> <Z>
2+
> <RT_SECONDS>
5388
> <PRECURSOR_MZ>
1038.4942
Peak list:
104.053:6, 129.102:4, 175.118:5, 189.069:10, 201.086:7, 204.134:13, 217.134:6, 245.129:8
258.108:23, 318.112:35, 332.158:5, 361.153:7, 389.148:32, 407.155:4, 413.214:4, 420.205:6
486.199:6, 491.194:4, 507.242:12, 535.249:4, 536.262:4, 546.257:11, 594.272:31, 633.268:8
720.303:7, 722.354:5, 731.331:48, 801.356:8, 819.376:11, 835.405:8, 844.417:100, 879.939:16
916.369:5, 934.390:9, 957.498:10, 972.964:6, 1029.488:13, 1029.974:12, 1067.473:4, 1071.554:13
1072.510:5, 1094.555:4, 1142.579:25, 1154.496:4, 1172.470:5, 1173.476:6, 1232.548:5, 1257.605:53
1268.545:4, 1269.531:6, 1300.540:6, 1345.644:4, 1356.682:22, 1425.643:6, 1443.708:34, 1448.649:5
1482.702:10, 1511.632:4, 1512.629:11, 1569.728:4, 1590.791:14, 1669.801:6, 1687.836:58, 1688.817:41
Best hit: MGEAPFSVDANLLHSSSEGK
Estimated confidence: confident
Other candidates: none found
Elemental formula: C88H138N24O32S
Calculated mass: 2074.9630 Da
Error: +5.2 ppm
Bond coverage: 17 of 19
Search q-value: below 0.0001
Peak labels:
| m/z | ion |
|---|---|
| 844.417 | y8 |
| 1687.836 | y16 |
| 1257.605 | y12 |
| 731.331 | y7 |
| 318.112 | b3 |
| 1443.708 | y14 |
| 389.148 | b4 |
| 594.272 | y6 |
| 1142.579 | y11 |
| 258.108 | int(GEA) |
| 1356.682 | y13 |
| 879.939 | y17²⁺ |
| 1590.791 | y15 |
| 1071.554 | y10 |
| 204.134 | y2 |
| 1029.488 | precursor-H2O²⁺ |
| 507.242 | y5 |
| 1029.974 | precursor-NH3²⁺ |
| 546.257 | int(PFSVD) |
| 819.376 | b8 |
| 957.498 | y9 |
| 1482.702 | b14 |
| 189.069 | b2 |
| 934.390 | b9 |
| 633.268 | b6 |
| 245.129 | int(PF) |
| 835.405 | y16-H2O²⁺ |
| 801.356 | b8-H2O |
| 361.153 | a4 |
| 201.086 | int(EA) |
| 720.303 | b7 |
| 104.053 | immonium M |
| 486.199 | b5 |
| 972.964 | y19²⁺ |
| 217.134 | int(PF-CO) |
| 1669.801 | y16-H2O |
| 420.205 | y4 |
| 1232.548 | b12 |
| 722.354 | y14²⁺ |
| 332.158 | int(PFS) |
| 1345.644 | b13 |
| 129.102 | y1-H2O |
| 1569.728 | b15 |

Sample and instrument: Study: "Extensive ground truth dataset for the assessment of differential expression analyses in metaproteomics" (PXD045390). The digest was prepared with trypsin. MS/MS on Orbitrap Exploris 480, fragmentation by HCD.